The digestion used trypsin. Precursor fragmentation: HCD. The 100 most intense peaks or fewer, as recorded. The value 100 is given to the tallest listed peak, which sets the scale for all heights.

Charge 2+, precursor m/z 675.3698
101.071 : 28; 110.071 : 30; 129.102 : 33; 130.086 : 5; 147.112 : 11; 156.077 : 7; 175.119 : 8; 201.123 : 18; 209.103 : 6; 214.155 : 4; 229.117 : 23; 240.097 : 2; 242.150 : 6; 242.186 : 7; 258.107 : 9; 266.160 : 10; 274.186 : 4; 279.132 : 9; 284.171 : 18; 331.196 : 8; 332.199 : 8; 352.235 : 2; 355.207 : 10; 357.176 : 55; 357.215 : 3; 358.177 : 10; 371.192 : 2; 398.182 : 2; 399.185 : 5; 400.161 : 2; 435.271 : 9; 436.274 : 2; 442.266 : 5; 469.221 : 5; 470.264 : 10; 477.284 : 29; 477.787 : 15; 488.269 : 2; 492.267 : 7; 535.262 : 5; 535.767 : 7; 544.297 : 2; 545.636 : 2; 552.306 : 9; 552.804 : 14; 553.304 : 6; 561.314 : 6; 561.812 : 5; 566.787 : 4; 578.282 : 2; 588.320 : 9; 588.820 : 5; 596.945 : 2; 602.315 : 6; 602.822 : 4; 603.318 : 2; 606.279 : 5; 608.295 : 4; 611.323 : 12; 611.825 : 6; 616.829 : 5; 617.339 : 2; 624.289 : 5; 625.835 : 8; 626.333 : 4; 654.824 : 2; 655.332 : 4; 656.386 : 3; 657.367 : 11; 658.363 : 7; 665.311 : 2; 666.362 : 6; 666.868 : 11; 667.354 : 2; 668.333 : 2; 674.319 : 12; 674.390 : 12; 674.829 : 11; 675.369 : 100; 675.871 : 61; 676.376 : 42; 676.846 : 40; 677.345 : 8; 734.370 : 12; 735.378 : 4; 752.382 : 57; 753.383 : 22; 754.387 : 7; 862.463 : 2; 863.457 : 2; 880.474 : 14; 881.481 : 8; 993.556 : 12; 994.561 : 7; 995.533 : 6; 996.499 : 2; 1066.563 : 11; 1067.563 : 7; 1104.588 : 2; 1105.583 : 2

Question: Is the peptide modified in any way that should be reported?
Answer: No modifications to list.

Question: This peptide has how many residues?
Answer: It has 11 residues.

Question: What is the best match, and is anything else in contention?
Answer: VEQLKPYHAHK [99%]

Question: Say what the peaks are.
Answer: y1 147.112, y2 284.171, y3 355.207, y4 492.267, y5 655.332, y6 752.382, y7 880.474, y8 993.556, y9^2 561.314, y10^2 625.835, b2 229.117, b3 357.176, b4 470.264, b8 995.533, b9 1066.563, b10^2 602.315, y1-H2O 129.102, y1-NH3 130.086, y2-H2O 266.160, y9-NH3 1104.588, y9-NH3^2 552.804, y10-H2O^2 616.829, a2 201.123, a4 442.266, precursor-H2O^2 666.362, precursor^2 675.369, int. HA 209.103, int. QL-CO 214.155, int. EQ-H2O 240.097, int. QL 242.150, int. LK 242.186, int. EQ 258.107, int. EQL 371.192, int. PYH 398.182, int. PYHA 469.221, int. PYHAH 606.279, imm Q 101.071, imm H 110.071, b3 isotope 358.177, y9-NH3^2 isotope 553.304, y9^2 isotope 561.812, b10^2 isotope 602.822, b10^2 2nd isotope 603.318, y10^2 isotope 626.333, precursor^2 isotope 675.871, precursor^2 2nd isotope 676.376, y6 isotope 753.383, y6 2nd isotope 754.387, y7 isotope 881.481, y8 isotope 994.561, b9 isotope 1067.563, y9-NH3 isotope 1105.583

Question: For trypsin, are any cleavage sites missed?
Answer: None were missed.

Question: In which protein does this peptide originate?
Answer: Cytokine-like nuclear factor N-PAC (GLYR1, Q49A26), residues 57 to 67.

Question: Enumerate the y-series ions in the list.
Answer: y1, y2, y3, y4, y5, y6, y7, y8, y9 and y10.